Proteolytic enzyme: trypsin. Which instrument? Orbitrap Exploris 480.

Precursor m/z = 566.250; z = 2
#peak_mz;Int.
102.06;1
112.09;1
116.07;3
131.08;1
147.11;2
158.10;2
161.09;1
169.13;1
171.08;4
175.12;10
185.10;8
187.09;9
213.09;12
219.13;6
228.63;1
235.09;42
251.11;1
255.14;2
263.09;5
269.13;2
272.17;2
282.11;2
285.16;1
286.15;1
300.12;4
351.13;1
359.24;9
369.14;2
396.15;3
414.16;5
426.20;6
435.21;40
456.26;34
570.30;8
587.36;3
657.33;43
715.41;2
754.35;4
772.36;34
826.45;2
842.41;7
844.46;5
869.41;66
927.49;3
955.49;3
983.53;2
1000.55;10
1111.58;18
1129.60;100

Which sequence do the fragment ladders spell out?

For the precursor at m/z 566.250 in charge state 2+, the neutral mass is 1130.485 Da.

The y-ion series, read from the C-terminus, with a start of 19.018 (water plus a proton):
y1 175.12: +156.10 = R
y2 272.17: +97.05 = P
y4 456.26: +184.09 = a gap that may be P + S (this step gives no order)
y5 570.30: +114.04 = N
y6 657.33: +87.03 = S
y7 772.36: +115.03 = D
y8 869.41: +97.05 = P
Last y ion to MH+: 262.08 = a gap that may be C(+45.99) + L/I, or D + F, or M + M (this step gives no order)

These singly charged ions give only part of the sequence: [gap 262.08]PDSN[gap 184.09]PR.

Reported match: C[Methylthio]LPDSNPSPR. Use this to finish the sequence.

262.08 Da is C[Methylthio]L, whose residues add up to 262.081.
184.09 Da is PS, whose residues add up to 184.085.
The whole peptide comes to 1130.485 Da, against 1130.485 measured.

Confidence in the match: 99%
Peak identities: imm(R-NH3) (112.09), y1 (175.12), int PD (213.09), a2 (235.09), y2-NH3 (255.14), b2 (263.09), y2 (272.17), int PDS-H2O (282.11), int PDS (300.12), int PDSN (414.16), y8-H2O²⁺ (426.20), y8²⁺ (435.21), y4 (456.26), y5 (570.30), y6 (657.33), y7-H2O (754.35), y7 (772.36), y8 (869.41)
Likely interfering peptide: EREQLDALR (2+), giving b2 (286.15), y3 (359.24), y5 (587.36), y6 (715.41), b7 (842.41), b8 (955.49), y8 (1000.55)